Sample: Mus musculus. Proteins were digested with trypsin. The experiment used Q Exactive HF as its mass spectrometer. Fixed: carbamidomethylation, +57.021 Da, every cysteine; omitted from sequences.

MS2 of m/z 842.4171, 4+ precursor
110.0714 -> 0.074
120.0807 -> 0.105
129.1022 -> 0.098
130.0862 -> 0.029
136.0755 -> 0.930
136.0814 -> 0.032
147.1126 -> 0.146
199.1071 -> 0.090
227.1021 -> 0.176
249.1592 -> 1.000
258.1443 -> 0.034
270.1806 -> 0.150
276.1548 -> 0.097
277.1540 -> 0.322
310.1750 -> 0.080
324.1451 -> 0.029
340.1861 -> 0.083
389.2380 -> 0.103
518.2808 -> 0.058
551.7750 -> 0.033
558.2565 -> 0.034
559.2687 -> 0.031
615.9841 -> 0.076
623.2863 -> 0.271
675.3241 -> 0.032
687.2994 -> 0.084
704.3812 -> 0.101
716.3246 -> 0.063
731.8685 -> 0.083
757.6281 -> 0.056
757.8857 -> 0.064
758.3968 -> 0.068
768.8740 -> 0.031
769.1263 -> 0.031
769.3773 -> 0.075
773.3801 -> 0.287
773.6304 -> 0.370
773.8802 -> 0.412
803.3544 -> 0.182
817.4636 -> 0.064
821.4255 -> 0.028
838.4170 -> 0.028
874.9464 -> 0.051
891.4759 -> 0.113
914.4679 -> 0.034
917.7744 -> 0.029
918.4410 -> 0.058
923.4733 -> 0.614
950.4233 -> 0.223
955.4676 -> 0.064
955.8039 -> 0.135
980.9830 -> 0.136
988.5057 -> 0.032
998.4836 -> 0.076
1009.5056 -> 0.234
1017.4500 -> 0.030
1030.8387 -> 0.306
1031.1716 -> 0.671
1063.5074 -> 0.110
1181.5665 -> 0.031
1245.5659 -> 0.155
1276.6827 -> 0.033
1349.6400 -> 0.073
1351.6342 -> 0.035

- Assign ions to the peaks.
  m/z 147.1126: y1
m/z 276.1548: y2
m/z 389.2380: y3
m/z 518.2808: y4
m/z 704.3812: y6
m/z 817.4636: y7
m/z 1276.6827: y11
m/z 874.9464: y15(2+)
m/z 923.4733: y16(2+)
m/z 615.9841: y16(3+)
m/z 980.9830: y17(2+)
m/z 917.7744: y24(3+)
m/z 955.4676: y25(3+)
m/z 998.4836: y26(3+)
m/z 1030.8387: y27(3+)
m/z 773.3801: y27(4+)
m/z 277.1540: b2
m/z 1031.1716: b27(3+)
m/z 129.1022: y1-H2O
m/z 130.0862: y1-NH3
m/z 258.1443: y2-H2O
m/z 891.4759: y16-CH4SO(2+)
m/z 914.4679: y16-H2O(2+)
m/z 249.1592: a2
m/z 199.1071: int(PE-CO)
m/z 227.1021: int(PE)
m/z 340.1861: int(LPE)
m/z 558.2565: int(PELM[Oxidation]A)
m/z 687.2994: int(PELM[Oxidation]AE)
m/z 110.0714: Imm-H
m/z 120.0807: Imm-F
m/z 136.0755: Imm-Y
m/z 773.6304: y27(4+) M+1
m/z 773.8802: y27(4+) M+2
m/z 955.8039: y25(3+) M+1

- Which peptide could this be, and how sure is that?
  - YLPELM[Oxidation]AEKDSLDPSFTHAM[Oxidation]QLLSVEIEK: secure